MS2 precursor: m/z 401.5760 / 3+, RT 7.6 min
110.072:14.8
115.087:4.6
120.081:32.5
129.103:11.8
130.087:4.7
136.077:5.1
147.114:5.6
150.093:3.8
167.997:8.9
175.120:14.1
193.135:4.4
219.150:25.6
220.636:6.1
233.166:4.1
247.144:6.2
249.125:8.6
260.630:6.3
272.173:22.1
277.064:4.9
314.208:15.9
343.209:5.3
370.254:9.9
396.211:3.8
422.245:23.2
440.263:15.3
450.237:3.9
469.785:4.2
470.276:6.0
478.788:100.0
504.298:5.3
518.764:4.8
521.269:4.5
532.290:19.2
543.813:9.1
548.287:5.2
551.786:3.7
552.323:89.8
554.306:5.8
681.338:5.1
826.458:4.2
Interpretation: VFITDRKPAR (99%)
PTMs: none | Calculated mass: 1201.6931 Da | Source protein: UDP-N-acetylmuramoylalanine--D-glutamate ligase (murD, A0A8S0X6Y9) | Protein positions: 45-54 | Order not shown by the fragments: T4-D5, R6-K7, P8-A9
What each peak is:
| m/z | ion |
|---|---|
| 175.12 | y1 |
| 343.21 | y3 |
| 314.21 | y5++ |
| 422.25 | y7++ |
| 478.79 | y8++ |
| 552.32 | y9++ |
| 247.14 | b2 |
| 826.46 | y7-NH3 |
| 469.79 | y8-H2O++ |
| 543.81 | y9-NH3++ |
| 470.28 | b8-H2O++ |
| 219.15 | a2 |
| 120.08 | F immonium |

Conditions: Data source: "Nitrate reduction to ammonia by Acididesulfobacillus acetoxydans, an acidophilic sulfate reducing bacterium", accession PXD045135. Sample species: Acididesulfobacillus acetoxydans. Recorded for this sample: strain: DSM 29876; material: cells; medium: anoxic basal medium with glycerol and yeast extract; time: mid-exponential phase; treatment: sulfate as electron acceptor (20 mM sulfate). The protease here was trypsin. Instrument and fragmentation method: Orbitrap Exploris 480, HCD.